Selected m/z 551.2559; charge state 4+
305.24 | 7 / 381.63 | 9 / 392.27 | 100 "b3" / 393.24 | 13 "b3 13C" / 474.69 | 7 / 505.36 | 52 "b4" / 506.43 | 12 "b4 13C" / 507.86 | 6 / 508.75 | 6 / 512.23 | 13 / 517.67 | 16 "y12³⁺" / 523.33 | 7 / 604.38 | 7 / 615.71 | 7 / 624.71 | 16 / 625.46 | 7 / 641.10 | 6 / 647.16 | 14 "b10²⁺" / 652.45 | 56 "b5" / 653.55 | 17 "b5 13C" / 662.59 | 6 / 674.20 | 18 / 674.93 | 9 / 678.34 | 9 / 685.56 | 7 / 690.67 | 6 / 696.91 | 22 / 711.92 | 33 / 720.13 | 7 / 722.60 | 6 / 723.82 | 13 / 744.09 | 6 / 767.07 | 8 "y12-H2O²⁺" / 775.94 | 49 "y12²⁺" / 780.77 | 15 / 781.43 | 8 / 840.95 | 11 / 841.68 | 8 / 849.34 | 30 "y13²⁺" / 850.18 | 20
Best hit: MLFLM(ox)MC(cam)HPN(deam)FDKMLEK
Chance of being right: 65%
Other possibilities: MLFLMM(ox)C(cam)HPN(deam)FDKMLEK (prob. 5%); MLFLMMC(cam)HPN(deam)FDKM(ox)LEK (prob. 5%)
The peaks do not settle the modification site.
Neutral mass: 2200.994 Da

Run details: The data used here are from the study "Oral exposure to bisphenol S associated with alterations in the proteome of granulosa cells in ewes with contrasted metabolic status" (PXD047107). The sample was sourced from Ovis aries. Conditions of this sample: strain: Ile-de-France; material: granulosa cells from preovulatory follicles; fraction: gel band 1. Protein digestion was performed with trypsin. What were the spectra measured on? LTQ Orbitrap Velos. Fragment m/z values are accurate only to about 0.5.